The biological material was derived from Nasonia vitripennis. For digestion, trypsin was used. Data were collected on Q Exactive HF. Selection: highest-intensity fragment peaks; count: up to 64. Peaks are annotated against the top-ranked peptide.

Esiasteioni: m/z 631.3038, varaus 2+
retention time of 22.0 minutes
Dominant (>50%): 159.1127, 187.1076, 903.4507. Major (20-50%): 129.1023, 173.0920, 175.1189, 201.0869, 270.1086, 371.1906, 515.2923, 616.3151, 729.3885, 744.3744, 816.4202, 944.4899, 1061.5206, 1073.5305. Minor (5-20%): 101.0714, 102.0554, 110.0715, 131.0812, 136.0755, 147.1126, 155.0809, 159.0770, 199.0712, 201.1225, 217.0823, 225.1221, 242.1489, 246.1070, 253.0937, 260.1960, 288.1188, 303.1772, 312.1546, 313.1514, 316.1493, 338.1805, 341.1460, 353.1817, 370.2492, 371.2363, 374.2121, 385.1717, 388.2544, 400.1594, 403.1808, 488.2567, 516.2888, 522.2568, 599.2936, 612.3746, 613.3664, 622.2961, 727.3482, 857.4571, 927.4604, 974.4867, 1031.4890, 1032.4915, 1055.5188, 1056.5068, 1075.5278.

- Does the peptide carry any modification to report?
  The answer is no.

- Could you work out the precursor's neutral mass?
  Neutral mass = 2 × (m/z − 1.00728) = 1260.593 Da.

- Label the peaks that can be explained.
  y1 at 175.12 | y3 at 371.24 | y5 at 515.29 | y7 at 729.39 | y8 at 816.42 | y9 at 903.45 | y10 at 974.49 | y11 at 1061.52 | b2 at 201.09 | b3 at 288.12 | y11-H2O^2 at 522.26 | b3-H2O at 270.11 | b4-H2O at 341.15 | a2 at 173.09 | p-H2O^2 at 622.30 | int(SAS) at 246.11 | imm(E) at 102.06

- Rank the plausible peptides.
  AESASSVDGSPVR
Probability correct: 0.99
Close rivals: none
Probably co-isolated: SVESLQQNAQR [z=2] - b2 at 187.11 | y2 at 303.18 | b3 at 316.15 | y3 at 374.21 | b4 at 403.18 | y4 at 488.26 | y5 at 616.32 | y6 at 744.37 | y7 at 857.46 | y8 at 944.49 | y9 at 1073.53